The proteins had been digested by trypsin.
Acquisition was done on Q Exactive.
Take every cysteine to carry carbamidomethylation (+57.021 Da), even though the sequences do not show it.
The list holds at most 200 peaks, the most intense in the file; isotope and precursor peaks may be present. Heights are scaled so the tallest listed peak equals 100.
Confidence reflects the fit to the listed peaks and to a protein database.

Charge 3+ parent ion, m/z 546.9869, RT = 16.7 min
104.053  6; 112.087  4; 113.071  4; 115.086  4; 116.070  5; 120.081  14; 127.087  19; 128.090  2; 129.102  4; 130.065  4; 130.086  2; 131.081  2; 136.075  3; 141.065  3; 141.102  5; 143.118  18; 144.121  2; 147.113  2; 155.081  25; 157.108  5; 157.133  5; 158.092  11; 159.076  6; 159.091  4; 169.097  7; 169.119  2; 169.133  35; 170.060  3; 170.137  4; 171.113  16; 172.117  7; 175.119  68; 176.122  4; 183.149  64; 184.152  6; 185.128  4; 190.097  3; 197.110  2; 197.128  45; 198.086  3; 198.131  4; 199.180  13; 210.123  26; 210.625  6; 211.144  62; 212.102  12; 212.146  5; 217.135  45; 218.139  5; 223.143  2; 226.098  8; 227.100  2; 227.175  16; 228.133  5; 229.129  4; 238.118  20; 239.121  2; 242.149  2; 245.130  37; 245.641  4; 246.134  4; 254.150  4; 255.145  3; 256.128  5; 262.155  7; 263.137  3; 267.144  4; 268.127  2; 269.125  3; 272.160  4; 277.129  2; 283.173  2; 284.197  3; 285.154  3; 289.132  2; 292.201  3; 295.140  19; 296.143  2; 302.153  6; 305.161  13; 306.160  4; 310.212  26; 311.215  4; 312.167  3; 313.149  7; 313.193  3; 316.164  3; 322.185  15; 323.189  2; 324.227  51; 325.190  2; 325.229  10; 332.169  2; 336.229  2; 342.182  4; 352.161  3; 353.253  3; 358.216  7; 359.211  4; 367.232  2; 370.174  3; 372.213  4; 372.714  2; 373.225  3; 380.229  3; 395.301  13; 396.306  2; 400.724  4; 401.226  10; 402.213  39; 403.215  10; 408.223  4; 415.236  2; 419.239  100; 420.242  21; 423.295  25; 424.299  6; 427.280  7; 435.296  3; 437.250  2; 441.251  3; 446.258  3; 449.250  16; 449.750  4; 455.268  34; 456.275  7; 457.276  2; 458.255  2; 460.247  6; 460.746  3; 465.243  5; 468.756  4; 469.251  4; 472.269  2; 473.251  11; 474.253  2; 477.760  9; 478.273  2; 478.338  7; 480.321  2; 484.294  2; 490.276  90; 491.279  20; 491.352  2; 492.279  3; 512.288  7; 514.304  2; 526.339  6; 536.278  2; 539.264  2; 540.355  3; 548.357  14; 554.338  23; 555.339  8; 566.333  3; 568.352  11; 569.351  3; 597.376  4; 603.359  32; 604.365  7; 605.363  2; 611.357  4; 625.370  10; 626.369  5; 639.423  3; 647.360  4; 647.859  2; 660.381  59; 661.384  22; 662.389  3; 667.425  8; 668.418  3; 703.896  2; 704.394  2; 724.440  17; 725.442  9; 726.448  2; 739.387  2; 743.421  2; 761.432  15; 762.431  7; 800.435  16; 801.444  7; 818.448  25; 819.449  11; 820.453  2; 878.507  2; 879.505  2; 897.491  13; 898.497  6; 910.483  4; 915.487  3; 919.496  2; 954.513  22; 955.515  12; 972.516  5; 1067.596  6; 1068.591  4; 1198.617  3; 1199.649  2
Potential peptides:
1. VPIIMIGPGTGLAPFR	firm, 99%
Molecular formula: C77H127N19O18S
Calculated monoisotopic mass: 1637.9327 Da
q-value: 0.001
Measured neutral mass: 1637.939 Da
Stretches of unproven order: V1-P2
Labelled peaks: 419.239 [y3]; 490.276 [y4]; 175.119 [y1]; 183.149 [internal-PI-CO]; 211.144 [internal-PI]; 660.381 [y6]; 324.227 [internal-PII]; 217.135 [internal-IM-CO]; 197.128 [b2]; 402.213 [y3-NH3]; 245.130 [internal-IM]; 169.133 [a2]; 455.268 [internal-PIIM]; 603.359 [y5]; 310.212 [b3]; 210.123 [y3^2]; 155.081 [internal-GP]; 818.448 [y8]; 423.295 [b4]; 554.338 [b5]; 661.384 [y6+i]; 954.513 [y10-H2O]; 420.242 [y3+i]; 238.118 [internal-PGT-H2O]; 491.279 [y4+i]; 127.087 [internal-GP-CO]; 143.118 [internal-IG-CO]; 724.440 [b7]; 227.175 [internal-II]; 171.113 [internal-IG]; 449.250 [y9-H2O^2]; 800.435 [y8-H2O]; 322.185 [y2]; 761.432 [y7]; 120.081 [Imm-F]; 897.491 [y9-H2O]; 305.161 [y2-NH3]; 199.180 [internal-II-CO]; 395.301 [a4]; 212.102 [internal-GPG]; 955.515 [y10-H2O+i]; 819.449 [y8+i]; 473.251 [y4-NH3]; 158.092 [y1-NH3]; 568.352 [internal-PIIMI]; 625.370 [internal-PIIMIG]; 403.215 [y3-NH3+i]; 325.229 [internal-PII+i]; 401.226 [y3-H2O]; 725.442 [b7+i]; 477.760 [y10-H2O^2]; 667.425 [b6]; 555.339 [b5+i]; 358.216 [internal-IIM]; 169.097 [internal-AP]; 456.275 [internal-PIIM+i]; 762.431 [y7+i]; 604.365 [y5+i]; 801.444 [y8-H2O+i]; 313.149 [internal-GPGT]; 210.625 [y3^2+i]; 424.299 [b4+i]; 184.152 [internal-PI-CO+i]; 898.497 [y9-H2O+i]; 302.153 [internal-MIG]; 104.053 [Imm-M]; 159.076 [internal-GT]; 1067.596 [y11-H2O]; 526.339 [a5]; 157.133 [internal-LA-CO]; 141.102 [internal-AP-CO]; 212.146 [internal-PI+i]; 256.128 [internal-PGT]; 626.369 [internal-PIIMIG+i]; 972.516 [y10]; 157.108 [y1-H2O]; 218.139 [internal-IM-CO+i]; 311.215 [b3+i]; 246.134 [internal-IM+i]; 449.750 [y9-H2O^2+i]; 372.213 [y7-H2O^2]; 400.724 [y8-H2O^2]; 112.087 [Imm-R-NH3]; 176.122 [y1+i]; 272.160 [internal-TGL]; 198.131 [b2+i]; 170.137 [a2+i]; 1068.591 [y11-H2O+i]; 254.150 [internal-TGL-H2O]; 245.641 [y4^2]; 185.128 [internal-LA]; 569.351 [internal-PIIMI+i]; 662.389 [y6+2i]; 292.201 [b3-H2O]; 141.065 [internal-GT-H2O]; 492.279 [y4+2i]; 639.423 [a6]; 316.164 [internal-APF]; 474.253 [y4-NH3+i]; 131.081 [internal-GT-CO]; 372.714 [y7-H2O^2+i]; 239.121 [internal-PGT-H2O+i]; 878.507 [b9]; 242.149 [internal-GLA]; 128.090 [internal-GP-CO+i]; 415.236 [internal-IMIG]; 726.448 [b7+2i]; 396.306 [a4+i]; 879.505 [b9+i]; 144.121 [internal-IG-CO+i]; 820.453 [y8+2i]; 472.269 [y4-H2O]; 743.421 [y7-H2O]; 323.189 [y2+i]; 458.255 [y9^2]; 457.276 [internal-PIIM+2i]